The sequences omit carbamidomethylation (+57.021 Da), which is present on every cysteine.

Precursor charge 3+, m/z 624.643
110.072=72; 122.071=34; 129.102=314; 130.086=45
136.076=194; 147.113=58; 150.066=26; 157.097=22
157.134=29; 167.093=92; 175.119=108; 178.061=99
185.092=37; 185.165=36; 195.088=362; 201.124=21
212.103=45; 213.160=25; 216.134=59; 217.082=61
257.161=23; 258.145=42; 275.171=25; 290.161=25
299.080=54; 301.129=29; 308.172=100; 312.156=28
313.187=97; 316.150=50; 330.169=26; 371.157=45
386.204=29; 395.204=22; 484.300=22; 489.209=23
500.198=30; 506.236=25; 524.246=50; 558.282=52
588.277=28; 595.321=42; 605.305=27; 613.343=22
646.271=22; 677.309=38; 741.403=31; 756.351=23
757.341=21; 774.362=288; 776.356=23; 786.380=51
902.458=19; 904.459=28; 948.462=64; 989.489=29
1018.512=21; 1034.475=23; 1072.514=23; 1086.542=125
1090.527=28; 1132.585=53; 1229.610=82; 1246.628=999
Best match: GHLSEVYPSKPGTDEQK
Posterior probability: 99%
Other contenders: -
Modifications: none
Chemical formula: C81H126N22O29
Share of listed intensity explained: 51%
Order not shown by the fragments: G1-H2, V6-Y7, G12-E15
Fragment ions:
b2: 195.088
y1-H2O: 129.102
y7: 774.362
immonium Y: 136.076
y10: 1086.542
b3: 308.172
int(PSK): 313.187
a2: 167.093
immonium H: 110.072
y1: 147.113
b7: 786.380
b5: 524.246
int(SEV): 316.150
y1-NH3: 130.086
int(PGTD): 371.157
y2-NH3: 258.145
y6: 677.309
int(PGTDE): 500.198
y3-H2O: 386.204
y9: 989.489
int(LSE-H2O): 312.156
b6-H2O: 605.305
int(LSE): 330.169
b3-H2O: 290.161
b5-H2O: 506.236
y2: 275.171
y7-H2O: 756.351
y2-H2O: 257.161
b4: 395.204
y7-NH3: 757.341
y8: 902.458

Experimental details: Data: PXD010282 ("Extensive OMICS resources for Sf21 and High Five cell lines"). Organisms in this study: Spodoptera frugiperda and Trichoplusia ni. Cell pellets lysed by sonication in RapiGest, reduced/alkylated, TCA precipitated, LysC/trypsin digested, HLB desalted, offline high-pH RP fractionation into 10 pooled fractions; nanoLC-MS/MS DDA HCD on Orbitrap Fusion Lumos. The sample: strain: Sf21; material: cells; extract: tryptic peptides, high pH reversed-phase prefractionated; method: MaxQuant Andromeda peak list, HCD FTMS. Proteins were cut into peptides with trypsin. The peak lists were processed by MaxQuant, which moves fragments of known charge to their 1+ m/z.